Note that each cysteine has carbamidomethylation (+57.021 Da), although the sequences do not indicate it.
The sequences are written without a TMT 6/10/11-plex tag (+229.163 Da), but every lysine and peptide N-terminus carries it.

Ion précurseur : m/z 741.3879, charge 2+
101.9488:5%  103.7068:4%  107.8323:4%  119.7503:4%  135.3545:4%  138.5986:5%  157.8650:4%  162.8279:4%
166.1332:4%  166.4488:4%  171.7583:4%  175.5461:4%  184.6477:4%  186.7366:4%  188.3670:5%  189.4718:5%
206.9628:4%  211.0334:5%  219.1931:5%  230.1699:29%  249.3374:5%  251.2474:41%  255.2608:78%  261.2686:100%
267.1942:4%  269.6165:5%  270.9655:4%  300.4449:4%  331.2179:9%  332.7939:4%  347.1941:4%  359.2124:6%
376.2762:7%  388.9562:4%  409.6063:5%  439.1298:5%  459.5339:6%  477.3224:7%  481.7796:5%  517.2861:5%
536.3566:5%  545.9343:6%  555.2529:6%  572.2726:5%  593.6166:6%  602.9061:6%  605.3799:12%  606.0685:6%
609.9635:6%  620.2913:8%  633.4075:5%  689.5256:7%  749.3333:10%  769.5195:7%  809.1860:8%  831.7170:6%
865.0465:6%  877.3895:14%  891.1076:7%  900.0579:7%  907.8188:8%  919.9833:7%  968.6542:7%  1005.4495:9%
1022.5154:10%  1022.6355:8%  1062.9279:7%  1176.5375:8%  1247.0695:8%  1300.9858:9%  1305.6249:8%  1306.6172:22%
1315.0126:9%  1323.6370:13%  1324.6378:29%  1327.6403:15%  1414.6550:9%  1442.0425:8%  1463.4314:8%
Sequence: ETCEQQTK
Assignment confidence: strong
Modified residues: only the fixed ones
Chemical formula: C55[13C]8H106N14[15N]2O22S
Calculated mass: 1480.7597 Da
Cleavages seen: 7 of 7
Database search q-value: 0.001
Order not fixed by the main ion series: none
Annotation:
whole tag	230.1699
a1	331.2179
b1	359.2124
y1	376.2762
y2	477.3224
y3	605.3799
b3	620.2913
b4	749.3333
b5	877.3895
b6	1005.4495
y6	1022.5154

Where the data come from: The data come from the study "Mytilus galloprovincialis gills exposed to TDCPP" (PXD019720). Source organism: Mytilus galloprovincialis. Sample conditions: run type: fraction series; material: gills; mixed conditions: control, solvent control (acetone) and TDCPP 10 µg/L at 7 and 28 days; extract: high pH reversed-phase peptide fraction; fraction: fraction 1. enzyme=trypsin. For these measurements the instrument was LTQ Orbitrap Elite.